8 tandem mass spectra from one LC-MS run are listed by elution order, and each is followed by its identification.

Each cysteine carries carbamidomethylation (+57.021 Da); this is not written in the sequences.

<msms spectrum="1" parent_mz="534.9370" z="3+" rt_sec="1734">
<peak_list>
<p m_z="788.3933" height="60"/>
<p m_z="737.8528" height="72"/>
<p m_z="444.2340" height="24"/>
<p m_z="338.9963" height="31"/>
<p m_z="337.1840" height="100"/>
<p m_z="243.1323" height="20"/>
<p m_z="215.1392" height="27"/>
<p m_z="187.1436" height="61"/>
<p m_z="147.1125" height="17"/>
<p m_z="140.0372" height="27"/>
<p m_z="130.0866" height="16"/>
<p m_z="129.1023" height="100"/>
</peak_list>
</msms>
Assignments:
147.1125: y1 +K
337.1840: y6(2+)
788.3933: y7 +D
444.2340: y8(2+) +V
737.8528: y13(2+)
129.1023: y1-H2O
130.0866: y1-NH3
187.1436: internal-TL-CO
215.1392: internal-TL
243.1323: internal-LE
Matches:
* KTLEEDVDDRAPSK [0.90]

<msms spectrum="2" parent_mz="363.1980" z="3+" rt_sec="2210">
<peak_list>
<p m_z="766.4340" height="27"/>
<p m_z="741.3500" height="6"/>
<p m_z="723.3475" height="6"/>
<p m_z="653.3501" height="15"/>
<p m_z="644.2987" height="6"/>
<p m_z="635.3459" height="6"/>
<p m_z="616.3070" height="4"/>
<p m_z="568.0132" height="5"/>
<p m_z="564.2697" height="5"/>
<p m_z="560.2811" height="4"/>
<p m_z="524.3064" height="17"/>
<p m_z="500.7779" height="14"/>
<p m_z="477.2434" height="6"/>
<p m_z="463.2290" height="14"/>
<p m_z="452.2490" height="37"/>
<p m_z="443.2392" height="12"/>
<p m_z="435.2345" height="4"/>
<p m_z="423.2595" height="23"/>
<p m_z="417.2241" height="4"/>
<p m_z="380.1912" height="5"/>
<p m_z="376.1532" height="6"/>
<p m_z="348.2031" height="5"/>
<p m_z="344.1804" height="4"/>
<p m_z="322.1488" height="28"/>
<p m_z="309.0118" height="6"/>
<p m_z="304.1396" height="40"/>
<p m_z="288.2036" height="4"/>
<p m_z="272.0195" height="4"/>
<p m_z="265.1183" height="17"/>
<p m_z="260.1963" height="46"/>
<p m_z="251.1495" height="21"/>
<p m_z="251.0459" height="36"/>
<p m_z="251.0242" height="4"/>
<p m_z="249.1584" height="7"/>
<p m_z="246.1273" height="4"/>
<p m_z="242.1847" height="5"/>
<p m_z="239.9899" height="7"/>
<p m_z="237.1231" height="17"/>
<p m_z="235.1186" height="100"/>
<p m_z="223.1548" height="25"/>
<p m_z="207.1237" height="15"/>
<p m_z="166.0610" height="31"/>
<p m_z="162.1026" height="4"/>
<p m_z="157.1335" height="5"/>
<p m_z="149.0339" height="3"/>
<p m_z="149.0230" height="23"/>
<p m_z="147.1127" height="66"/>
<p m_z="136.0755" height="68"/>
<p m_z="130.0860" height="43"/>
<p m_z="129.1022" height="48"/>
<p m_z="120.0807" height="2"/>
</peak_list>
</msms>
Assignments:
147.1127: y1 +K
260.1963: y2 +L
423.2595: y3 +Y
524.3064: y4 +T
653.3501: y5 +E
766.4340: y6 +I
452.2490: y7(2+) +H
500.7779: y8(2+) +P
322.1488: b3 +SPH
435.2345: b4 +I
129.1022: y1-H2O
130.0860: y1-NH3
242.1847: y2-H2O
304.1396: b3-H2O
417.2241: b4-H2O
207.1237: internal-PH-CO
223.1548: internal-HI-CO
235.1186: internal-PH
237.1231: internal-TY-CO
251.1495: internal-HI
265.1183: internal-TY
344.1804: internal-IET
348.2031: internal-PHI
380.1912: internal-HIE
477.2434: internal-PHIE
741.3500: internal-PHIETY
136.0755: Imm-Y
Matches:
* SPHIETYLK [0.99]

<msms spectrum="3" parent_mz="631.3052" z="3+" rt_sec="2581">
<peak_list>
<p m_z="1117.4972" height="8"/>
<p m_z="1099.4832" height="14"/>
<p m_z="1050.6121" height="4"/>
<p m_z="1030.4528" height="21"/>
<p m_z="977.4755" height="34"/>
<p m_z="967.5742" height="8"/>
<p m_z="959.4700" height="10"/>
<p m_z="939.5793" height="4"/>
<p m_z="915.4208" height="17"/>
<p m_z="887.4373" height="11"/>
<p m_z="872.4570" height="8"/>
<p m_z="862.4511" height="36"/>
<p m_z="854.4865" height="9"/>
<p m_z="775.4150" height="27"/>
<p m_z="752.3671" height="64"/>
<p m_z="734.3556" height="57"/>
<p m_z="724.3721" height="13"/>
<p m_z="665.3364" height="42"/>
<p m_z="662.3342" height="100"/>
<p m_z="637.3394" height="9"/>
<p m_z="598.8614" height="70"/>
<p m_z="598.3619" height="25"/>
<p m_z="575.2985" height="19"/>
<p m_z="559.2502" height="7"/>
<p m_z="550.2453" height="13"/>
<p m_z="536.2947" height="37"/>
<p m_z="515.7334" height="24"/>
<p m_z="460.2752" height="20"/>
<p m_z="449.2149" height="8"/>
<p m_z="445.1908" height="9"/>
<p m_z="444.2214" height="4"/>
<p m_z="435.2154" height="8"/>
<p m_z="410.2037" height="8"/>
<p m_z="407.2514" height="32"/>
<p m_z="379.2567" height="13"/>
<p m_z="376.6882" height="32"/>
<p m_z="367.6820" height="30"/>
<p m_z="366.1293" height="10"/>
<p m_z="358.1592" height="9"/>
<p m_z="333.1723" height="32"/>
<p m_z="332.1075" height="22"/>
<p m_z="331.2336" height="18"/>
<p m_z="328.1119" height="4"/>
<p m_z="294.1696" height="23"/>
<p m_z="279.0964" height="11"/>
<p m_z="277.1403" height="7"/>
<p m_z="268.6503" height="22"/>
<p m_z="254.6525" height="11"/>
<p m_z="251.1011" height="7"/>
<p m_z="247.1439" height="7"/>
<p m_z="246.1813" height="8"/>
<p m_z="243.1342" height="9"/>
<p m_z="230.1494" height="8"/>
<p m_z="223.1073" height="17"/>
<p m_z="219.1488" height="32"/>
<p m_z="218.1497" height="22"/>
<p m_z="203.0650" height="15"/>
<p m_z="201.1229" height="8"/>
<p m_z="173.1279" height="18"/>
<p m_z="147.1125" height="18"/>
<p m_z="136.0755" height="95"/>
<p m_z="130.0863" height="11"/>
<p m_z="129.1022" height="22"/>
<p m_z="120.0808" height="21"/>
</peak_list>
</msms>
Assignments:
147.1125: y1 +K
218.1497: y2 +A
331.2336: y3 +L
460.2752: y4 +E
575.2985: y5 +D
662.3342: y6 +S
775.4150: y7 +L
862.4511: y8 +S
977.4755: y9 +D
294.1696: b2 +RH
407.2514: b3 +L
536.2947: b4 +E
268.6503: b4(2+)
665.3364: b5 +E
333.1723: b5(2+)
752.3671: b6 +S
376.6882: b6(2+)
915.4208: b7 +Y
1030.4528: b8 +D
515.7334: b8(2+)
1117.4972: b9 +S
559.2502: b9(2+)
129.1022: y1-H2O
130.0863: y1-NH3
201.1229: y2-NH3
959.4700: y9-H2O
277.1403: b2-NH3
734.3556: b6-H2O
367.6820: b6-H2O(2+)
449.2149: b7-H2O(2+)
1099.4832: b9-H2O
550.2453: b9-H2O(2+)
379.2567: a3
637.3394: a5
724.3721: a6
887.4373: a7
203.0650: internal-DS
223.1073: internal-SY-CO
243.1342: internal-LE
251.1011: internal-SY
279.0964: internal-YD
332.1075: internal-SDE
358.1592: internal-DEL
366.1293: internal-SYD
445.1908: internal-LSDE
136.0755: Imm-Y
Matches:
* RHLEESYDSLSDELAK [0.99]

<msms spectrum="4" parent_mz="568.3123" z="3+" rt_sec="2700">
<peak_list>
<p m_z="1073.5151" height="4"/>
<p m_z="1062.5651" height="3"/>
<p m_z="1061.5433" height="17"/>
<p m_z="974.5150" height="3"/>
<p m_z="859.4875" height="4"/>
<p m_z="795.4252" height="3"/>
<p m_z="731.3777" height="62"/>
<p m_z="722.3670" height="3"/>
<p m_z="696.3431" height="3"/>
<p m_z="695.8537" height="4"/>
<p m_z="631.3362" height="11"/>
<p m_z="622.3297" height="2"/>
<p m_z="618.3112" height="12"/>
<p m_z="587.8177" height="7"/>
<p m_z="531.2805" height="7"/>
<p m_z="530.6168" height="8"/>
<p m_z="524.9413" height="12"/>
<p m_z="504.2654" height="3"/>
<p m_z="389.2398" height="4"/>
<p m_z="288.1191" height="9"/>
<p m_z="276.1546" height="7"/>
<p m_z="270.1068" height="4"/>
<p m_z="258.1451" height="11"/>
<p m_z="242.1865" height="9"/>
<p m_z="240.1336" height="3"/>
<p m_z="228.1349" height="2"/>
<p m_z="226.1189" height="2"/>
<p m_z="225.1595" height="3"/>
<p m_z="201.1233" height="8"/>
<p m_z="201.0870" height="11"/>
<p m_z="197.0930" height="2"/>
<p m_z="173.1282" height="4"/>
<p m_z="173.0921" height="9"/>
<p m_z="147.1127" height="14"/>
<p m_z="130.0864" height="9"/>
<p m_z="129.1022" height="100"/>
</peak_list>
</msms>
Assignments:
147.1127: y1 +K
276.1546: y2 +E
389.2398: y3 +L
504.2654: y4 +D
618.3112: y5 +N
859.4875: y7 +KL
974.5150: y8 +D
1061.5433: y9 +S
531.2805: y9(2+)
587.8177: y10(2+) +L
631.3362: y11(2+) +S
695.8537: y12(2+) +E
731.3777: y13(2+) +A
795.4252: y14(2+) +K
530.6168: y14(3+)
242.1865: b2 +LK
129.1022: y1-H2O
130.0864: y1-NH3
258.1451: y2-H2O
622.3297: y11-H2O(2+)
722.3670: y13-H2O(2+)
225.1595: b2-NH3
173.0921: internal-AE-CO
173.1282: internal-SL-CO
201.0870: internal-AE
201.1233: internal-SL
228.1349: internal-LN
270.1068: internal-AES-H2O
288.1191: internal-AES
Matches:
* LKAESLSDKLNDLEK [0.99]

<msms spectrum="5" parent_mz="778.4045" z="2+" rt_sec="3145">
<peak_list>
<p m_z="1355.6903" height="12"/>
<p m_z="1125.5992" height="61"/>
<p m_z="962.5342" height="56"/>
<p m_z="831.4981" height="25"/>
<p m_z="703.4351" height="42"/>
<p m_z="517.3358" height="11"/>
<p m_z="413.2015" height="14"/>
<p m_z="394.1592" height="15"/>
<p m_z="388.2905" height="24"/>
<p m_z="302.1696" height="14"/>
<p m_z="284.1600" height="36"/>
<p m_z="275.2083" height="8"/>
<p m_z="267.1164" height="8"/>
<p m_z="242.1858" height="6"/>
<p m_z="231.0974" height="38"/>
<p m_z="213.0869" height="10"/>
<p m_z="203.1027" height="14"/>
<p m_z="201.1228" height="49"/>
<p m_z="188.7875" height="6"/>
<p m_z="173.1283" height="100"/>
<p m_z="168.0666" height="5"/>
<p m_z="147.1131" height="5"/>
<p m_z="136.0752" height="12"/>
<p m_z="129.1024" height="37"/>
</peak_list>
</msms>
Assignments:
147.1131: y1 +K
275.2083: y2 +K
388.2905: y3 +L
517.3358: y4 +E
703.4351: y6 +SV
831.4981: y7 +Q
962.5342: y8 +M
1125.5992: y9 +Y
1355.6903: y11 +TE
201.1228: b2 +SL
302.1696: b3 +T
129.1024: y1-H2O
284.1600: b3-H2O
413.2015: b4-H2O
173.1283: a2
203.1027: internal-TE-CO
213.0869: internal-TE-H2O
231.0974: internal-TE
242.1858: internal-LK
394.1592: internal-TEY
136.0752: Imm-Y
Matches:
* SLTEYMQSVELKK [0.99]

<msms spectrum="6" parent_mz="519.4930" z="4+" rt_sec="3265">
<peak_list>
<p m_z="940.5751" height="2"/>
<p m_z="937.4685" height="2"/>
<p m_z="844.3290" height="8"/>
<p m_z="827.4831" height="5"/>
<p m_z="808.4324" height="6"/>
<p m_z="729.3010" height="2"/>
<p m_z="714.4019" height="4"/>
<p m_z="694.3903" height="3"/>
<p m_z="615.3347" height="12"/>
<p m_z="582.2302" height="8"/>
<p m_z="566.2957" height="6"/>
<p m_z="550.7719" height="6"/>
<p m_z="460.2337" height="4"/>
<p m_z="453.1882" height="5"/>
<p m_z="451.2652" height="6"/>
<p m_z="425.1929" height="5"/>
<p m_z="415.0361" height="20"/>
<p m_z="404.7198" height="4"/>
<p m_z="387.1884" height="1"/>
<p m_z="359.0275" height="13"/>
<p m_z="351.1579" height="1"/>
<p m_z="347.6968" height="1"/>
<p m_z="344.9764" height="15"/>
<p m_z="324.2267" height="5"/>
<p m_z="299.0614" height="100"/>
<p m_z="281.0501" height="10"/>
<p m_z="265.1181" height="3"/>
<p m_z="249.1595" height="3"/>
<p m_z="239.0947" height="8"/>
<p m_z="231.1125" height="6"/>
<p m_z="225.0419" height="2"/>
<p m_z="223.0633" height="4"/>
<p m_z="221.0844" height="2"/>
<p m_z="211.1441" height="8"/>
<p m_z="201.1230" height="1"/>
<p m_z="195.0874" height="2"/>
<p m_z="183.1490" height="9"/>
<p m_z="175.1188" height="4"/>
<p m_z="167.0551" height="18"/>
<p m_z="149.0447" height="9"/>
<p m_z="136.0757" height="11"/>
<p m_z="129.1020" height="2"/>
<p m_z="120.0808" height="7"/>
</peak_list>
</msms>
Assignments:
175.1188: y1 +R
451.2652: y3 +YI
566.2957: y4 +D
694.3903: y5 +K
347.6968: y5(2+)
808.4324: y6 +N
404.7198: y6(2+)
937.4685: y7 +E
550.7719: y8(2+) +Y
460.2337: y7-H2O(2+)
453.1882: b4-H2O
582.2302: b5-H2O
729.3010: b6-H2O
844.3290: b7-H2O
120.0808: Imm-F
136.0757: Imm-Y
Matches:
* EFGHEFDLYENKDYIR [0.90]

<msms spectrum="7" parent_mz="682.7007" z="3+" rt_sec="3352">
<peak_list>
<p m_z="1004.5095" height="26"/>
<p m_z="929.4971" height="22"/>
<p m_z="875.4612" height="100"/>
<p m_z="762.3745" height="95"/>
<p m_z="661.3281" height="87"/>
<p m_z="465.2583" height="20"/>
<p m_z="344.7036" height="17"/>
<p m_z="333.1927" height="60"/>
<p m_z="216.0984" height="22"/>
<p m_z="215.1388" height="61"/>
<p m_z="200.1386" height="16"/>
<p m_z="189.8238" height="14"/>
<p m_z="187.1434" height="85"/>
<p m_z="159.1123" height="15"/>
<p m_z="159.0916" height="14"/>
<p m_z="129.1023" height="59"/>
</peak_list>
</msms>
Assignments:
333.1927: y2 +WK
661.3281: y5 +AEQ
762.3745: y6 +T
875.4612: y7 +L
1004.5095: y8 +E
215.1388: b2 +TI
929.4971: b9
465.2583: b9(2+)
129.1023: y1-H2O
187.1434: a2
216.0984: internal-NT
159.0916: Imm-W
Matches:
* TIKNTASVNLELTAEQWK [0.90]

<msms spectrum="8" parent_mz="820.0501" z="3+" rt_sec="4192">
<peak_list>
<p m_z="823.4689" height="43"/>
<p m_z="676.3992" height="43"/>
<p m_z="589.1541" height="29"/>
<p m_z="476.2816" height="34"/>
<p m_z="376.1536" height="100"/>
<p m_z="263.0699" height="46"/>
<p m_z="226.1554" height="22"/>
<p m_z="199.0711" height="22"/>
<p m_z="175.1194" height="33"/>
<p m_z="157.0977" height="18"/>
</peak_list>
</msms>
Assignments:
175.1194: y1 +R
476.2816: y4 +STI
676.3992: y6 +SL
823.4689: y7 +F
263.0699: b2 +M[Oxidation]D
376.1536: b3 +L
199.0711: b2-CH4SO
157.0977: internal-GV
Matches:
* M[Oxidation]DLPGVSIADEGETGM[Oxidation]FSLSTIR [0.85]
* something else [0.15]

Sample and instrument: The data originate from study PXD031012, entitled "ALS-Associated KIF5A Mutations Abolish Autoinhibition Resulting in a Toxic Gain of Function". Sample from Homo sapiens. The study asks how ALS-linked KIF5A mutations causing exon 27 skipping alter the motor protein's function and interactions. V5-tagged wild-type KIF5A or the ALS mutant lacking exon 27 was expressed in a neuroblastoma cell line, immunoprecipitated, and its interacting proteins were identified by LC-MS/MS. Recorded for this sample: strain: SK-N-AS; material: cell lysate; genotype: V5-KIF5A wild type; treatment: anti-V5 immunoprecipitation; time: 24 h after transfection; extract: V5 immunoprecipitate eluate; method: nanoLC C18, positive mode, DDA, Q Exactive. Digested with trypsin.